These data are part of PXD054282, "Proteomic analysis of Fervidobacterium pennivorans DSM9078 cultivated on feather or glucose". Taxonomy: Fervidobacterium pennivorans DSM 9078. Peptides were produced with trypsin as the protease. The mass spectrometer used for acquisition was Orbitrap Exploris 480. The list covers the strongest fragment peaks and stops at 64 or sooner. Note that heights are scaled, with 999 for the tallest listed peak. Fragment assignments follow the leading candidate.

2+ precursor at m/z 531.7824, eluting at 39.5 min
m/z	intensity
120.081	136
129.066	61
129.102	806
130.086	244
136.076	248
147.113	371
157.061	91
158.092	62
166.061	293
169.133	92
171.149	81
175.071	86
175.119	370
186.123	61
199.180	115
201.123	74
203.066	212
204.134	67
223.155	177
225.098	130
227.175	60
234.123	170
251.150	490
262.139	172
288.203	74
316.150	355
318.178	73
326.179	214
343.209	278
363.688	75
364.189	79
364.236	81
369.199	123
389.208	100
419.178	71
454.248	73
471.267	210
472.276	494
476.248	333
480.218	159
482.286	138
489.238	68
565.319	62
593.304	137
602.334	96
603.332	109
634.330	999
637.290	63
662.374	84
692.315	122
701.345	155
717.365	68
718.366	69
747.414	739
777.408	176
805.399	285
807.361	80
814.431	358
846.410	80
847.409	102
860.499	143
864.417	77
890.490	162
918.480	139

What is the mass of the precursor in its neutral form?
1061.550 Da, found by subtracting 1.00728 from the m/z and multiplying the difference by 2.

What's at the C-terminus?
R, arginine.

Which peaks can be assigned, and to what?
y1 +R (175.12); y3 +PA (343.21); y4 +Q (471.27); y5 +Y (634.33); y6 +L (747.41); y7 +I (860.50); b2 +SD (203.07); b3 +I (316.15); y1-NH3 (158.09); y3-NH3 (326.18); a2 (175.07); immonium Y (136.08)

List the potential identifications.
SDILYQPAR
Probability correct: 99%
Other possibilities: none in contention

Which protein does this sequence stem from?
histidine kinase (Ferpe_1664, H9UDX9), residues 272 to 280.

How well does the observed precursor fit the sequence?
Computed m/z 531.7826, giving -0.3 ppm error.

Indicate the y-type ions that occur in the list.
y1, y3, y4, y5, y6 and y7.

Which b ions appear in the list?
b2 and b3.